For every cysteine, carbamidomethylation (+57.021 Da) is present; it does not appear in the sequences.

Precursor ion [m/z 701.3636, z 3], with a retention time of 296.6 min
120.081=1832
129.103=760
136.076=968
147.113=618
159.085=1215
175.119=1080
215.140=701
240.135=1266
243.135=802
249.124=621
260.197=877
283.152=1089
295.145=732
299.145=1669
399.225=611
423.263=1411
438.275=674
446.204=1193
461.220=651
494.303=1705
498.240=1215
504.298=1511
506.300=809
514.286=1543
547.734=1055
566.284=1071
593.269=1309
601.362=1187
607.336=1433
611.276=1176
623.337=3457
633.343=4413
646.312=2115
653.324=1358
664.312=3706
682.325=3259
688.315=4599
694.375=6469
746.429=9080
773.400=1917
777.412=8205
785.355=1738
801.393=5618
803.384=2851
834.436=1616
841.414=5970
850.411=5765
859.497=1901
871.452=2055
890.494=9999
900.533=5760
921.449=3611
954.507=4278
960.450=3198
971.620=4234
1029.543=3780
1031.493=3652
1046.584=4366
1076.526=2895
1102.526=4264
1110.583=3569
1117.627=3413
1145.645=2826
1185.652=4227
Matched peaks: 120.081: immonium F, 129.103: y1-H2O, 136.076: immonium Y, 147.113: y1, 240.135: int APA, 260.197: y2, 423.263: y3, 446.204: b5-H2O, 494.303: y4, 593.269: b6-H2O, 611.276: b6, 623.337: y5, 664.312: b7-H2O, 682.325: b7, 694.375: y6, 777.412: y7-CH4SO, 841.414: y7, 850.411: b9, 921.449: b10, 954.507: y8, 1031.493: b12-H2O, 1046.584: y10-CH4SO, 1110.583: y10, 1117.627: y11-CH4SO
Matches: {"TGSAFFAPAAAGVLM[+15.9949]AEAYLK": "99%"}
Mods: oxidation on M15 | Elemental formula: C97H148N22O28S | Theoretical neutral mass: 2101.0554 Da | Matched intensity: 42% | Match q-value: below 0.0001 | Order taken from the database: T1-F6, P8-A9, G12-V13

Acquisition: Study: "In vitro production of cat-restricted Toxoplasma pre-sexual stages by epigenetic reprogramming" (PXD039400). Organisms in this study: Homo sapiens and Toxoplasma gondii RH. Experimental condition: strain: RH AP2XII-1 mAID / AP2XI-2 mAID; material: infected human foreskin fibroblast cells; genotype: AP2XII-1 and AP2XI-2 conditional double knockdown (auxin-inducible degron); treatment: indole-3-acetic acid (AP2 depletion); time: 48 h; medium: DMEM with 10% fetal bovine serum. Peptides were produced with trypsin as the protease. Instrument used: Q Exactive HF.